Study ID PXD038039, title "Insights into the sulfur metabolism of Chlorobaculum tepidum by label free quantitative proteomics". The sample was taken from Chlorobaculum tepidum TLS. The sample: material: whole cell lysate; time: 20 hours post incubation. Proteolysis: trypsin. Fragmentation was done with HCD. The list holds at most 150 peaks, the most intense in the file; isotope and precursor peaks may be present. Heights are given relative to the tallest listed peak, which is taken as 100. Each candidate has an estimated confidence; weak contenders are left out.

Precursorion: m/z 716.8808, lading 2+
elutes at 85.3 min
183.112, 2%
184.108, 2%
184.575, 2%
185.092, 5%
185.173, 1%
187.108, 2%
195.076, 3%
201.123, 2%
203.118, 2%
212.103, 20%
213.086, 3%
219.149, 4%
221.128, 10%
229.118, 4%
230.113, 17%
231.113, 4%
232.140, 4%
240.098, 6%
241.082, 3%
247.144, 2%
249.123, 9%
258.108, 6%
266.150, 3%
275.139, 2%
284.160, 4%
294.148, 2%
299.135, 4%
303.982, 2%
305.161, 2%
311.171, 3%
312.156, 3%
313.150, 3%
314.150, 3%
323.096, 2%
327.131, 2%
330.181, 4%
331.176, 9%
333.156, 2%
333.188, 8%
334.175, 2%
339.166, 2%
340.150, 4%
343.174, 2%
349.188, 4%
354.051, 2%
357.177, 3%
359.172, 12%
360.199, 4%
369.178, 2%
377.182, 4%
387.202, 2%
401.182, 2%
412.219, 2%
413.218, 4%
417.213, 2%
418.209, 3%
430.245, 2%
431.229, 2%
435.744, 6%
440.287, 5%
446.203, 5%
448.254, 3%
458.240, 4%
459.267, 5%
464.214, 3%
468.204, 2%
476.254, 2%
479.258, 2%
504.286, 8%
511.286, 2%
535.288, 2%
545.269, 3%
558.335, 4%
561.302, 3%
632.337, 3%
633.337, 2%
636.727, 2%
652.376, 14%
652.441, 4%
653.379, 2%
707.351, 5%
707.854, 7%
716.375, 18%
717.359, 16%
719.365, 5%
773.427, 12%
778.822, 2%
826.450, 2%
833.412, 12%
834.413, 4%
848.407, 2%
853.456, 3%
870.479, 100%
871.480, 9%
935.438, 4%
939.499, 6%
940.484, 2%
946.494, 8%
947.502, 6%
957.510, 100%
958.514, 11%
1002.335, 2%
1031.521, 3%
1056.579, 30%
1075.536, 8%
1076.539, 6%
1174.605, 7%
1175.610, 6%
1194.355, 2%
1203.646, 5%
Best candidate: GATFVSPGGTVVQGR (confidence 0.99)
Chemical formula: C62H101N19O20
Monoisotopic mass: 1431.7470 Da
Bonds covered: 9 of 14
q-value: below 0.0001
What each peak is:
- y9, 870.48
- y10, 957.51
- y11, 1056.58
- b3-H2O, 212.10
- b3, 230.11
- b4-H2O, 359.17
- y8, 773.43
- y10 isotope, 958.51
- internal TF-CO, 221.13
- y9 isotope, 871.48
- internal TF, 249.12
- y9(2+), 435.74
- y10-H2O, 939.50
- y4, 459.27
- internal SP, 185.09
- y12, 1203.65
- y2, 232.14
- internal FV-CO, 219.15
- y3, 360.20
- internal SPGG, 299.14
- y5, 558.34
- b5-H2O, 458.24
- internal TF-H2O, 231.11
- a4, 349.19
- b4, 377.18
- internal VSP, 284.16
- internal VSP-H2O, 266.15
- y9-NH3, 853.46
- a5, 448.25
- b6-H2O, 545.27
- internal PGGT, 313.15
- y10-NH3, 940.48
- internal FVS, 334.18
- internal TV-H2O, 183.11
- internal FVSP, 431.23
- internal PGGTV, 412.22
- internal FV, 247.14
- y10(2+), 479.26
- b5, 476.25
- internal PGGTVV, 511.29
- internal TV, 201.12
- y3-NH3, 343.17
- internal VS, 187.11